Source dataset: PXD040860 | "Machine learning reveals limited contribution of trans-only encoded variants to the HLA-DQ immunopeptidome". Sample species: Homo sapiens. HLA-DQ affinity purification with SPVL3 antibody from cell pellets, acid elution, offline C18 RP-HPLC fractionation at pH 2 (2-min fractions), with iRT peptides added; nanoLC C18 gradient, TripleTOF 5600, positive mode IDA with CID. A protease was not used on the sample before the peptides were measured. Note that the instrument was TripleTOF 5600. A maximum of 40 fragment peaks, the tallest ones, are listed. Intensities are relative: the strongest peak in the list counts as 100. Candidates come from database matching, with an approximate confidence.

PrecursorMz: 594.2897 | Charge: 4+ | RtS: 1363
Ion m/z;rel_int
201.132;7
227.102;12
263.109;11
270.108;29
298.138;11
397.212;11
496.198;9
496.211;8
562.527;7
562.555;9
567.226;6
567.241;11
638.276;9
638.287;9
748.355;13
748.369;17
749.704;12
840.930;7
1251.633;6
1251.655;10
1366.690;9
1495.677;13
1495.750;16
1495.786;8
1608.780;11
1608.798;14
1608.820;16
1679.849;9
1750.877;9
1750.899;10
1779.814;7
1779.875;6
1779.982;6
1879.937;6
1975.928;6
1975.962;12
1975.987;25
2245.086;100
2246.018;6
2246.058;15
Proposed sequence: GAPGDPEAALEDNLARIRENHE
Probability: 0.90
Precursor mass error: -0.5 ppm | Share of listed intensity explained: 35% | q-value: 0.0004 | Taxon: Homo sapiens | Residues whose order the peaks leave open: G1-A2, P3-P6, N13-E19, N20-E22
Matched peaks:
m/z 1251.655: y10
m/z 1366.690: y11
m/z 1495.750: y12
m/z 748.369: y12(2+)
m/z 1608.798: y13
m/z 1679.849: y14
m/z 1750.877: y15
m/z 1879.937: y16
m/z 2246.058: y20
m/z 1975.987: b19
m/z 270.108: int. PGD
m/z 298.138: int. PEA
m/z 567.241: int. PGDPEA